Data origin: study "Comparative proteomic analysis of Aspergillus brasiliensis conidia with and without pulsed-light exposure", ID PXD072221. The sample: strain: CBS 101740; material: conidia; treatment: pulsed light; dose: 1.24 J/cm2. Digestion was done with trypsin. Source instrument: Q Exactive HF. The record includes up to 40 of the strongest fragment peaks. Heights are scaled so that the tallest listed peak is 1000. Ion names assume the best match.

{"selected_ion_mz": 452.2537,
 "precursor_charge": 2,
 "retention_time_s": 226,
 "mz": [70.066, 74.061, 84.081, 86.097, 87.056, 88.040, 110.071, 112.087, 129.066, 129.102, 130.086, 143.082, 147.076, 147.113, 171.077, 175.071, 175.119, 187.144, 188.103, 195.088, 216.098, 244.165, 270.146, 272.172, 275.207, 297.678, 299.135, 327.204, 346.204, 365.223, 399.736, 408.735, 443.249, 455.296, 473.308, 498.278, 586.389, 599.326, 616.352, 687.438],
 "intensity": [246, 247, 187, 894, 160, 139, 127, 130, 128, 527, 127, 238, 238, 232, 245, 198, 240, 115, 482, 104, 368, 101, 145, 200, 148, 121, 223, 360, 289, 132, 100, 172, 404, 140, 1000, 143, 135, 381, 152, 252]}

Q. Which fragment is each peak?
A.
175.119,y1 +R
272.172,y2 +P
616.352,y5 +TSR
365.223,y6++ +L
408.735,y7++ +S
175.071,b2 +SS
498.278,y4-NH3
599.326,y5-NH3
399.736,y7-H2O++
270.146,b3-H2O
147.076,a2
443.249,parent-H2O++
70.066,Imm-P
74.061,Imm-T
86.097,Imm-L/I
112.087,Imm-R-NH3

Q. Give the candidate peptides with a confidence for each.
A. SSLTSRPR
Estimated confidence: high

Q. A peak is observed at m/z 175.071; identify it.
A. m/z 175.071 is b2: the first 2 residues (SS), charge 1+.

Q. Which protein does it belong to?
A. Sphingolipid long chain base-responsive protein LSP1 (ASPBRDRAFT_25232, A0A1L9V0Y8), residues 386 to 393.

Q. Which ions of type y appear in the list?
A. y1, y2, y5, y6 and y7.

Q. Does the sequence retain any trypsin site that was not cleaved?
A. It has none.